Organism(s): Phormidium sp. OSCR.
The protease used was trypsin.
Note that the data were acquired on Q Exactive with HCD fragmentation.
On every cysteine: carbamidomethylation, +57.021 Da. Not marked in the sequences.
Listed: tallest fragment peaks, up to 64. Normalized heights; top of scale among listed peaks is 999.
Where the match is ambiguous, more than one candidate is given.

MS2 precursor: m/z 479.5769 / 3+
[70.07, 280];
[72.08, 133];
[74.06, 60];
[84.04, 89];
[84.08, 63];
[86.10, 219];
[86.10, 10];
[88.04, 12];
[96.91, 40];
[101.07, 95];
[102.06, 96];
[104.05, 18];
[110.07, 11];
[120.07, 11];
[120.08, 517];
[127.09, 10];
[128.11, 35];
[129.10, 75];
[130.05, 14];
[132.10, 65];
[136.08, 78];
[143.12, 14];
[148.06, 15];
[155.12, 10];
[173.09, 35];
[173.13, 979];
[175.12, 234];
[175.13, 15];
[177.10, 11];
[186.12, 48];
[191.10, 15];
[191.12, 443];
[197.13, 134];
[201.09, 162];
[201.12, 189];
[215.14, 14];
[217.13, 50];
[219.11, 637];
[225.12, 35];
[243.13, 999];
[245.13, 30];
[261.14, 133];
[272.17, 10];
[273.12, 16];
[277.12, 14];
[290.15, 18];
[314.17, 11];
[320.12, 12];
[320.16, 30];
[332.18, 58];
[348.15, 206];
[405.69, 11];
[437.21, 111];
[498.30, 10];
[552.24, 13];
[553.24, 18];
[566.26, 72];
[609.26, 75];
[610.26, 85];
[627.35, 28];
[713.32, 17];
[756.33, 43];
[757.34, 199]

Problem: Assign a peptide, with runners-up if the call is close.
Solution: {"KAQLGEPFEFDR": "very high, 99%"}

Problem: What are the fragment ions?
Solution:
m/z 219.11: y3^2+
m/z 120.08: imm F
m/z 70.07: imm P
m/z 175.12: y1
m/z 86.10: imm L/I
m/z 437.21: y3
m/z 102.06: imm E
m/z 101.07: imm Q
m/z 84.04: imm E-18
m/z 566.26: y4
m/z 84.08: imm K-17
m/z 627.35: b6
m/z 290.15: y2
m/z 713.32: y5
m/z 273.12: y2-17
m/z 88.04: imm D
m/z 405.69: y6^2+
m/z 498.30: b5

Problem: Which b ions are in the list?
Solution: b5 and b6.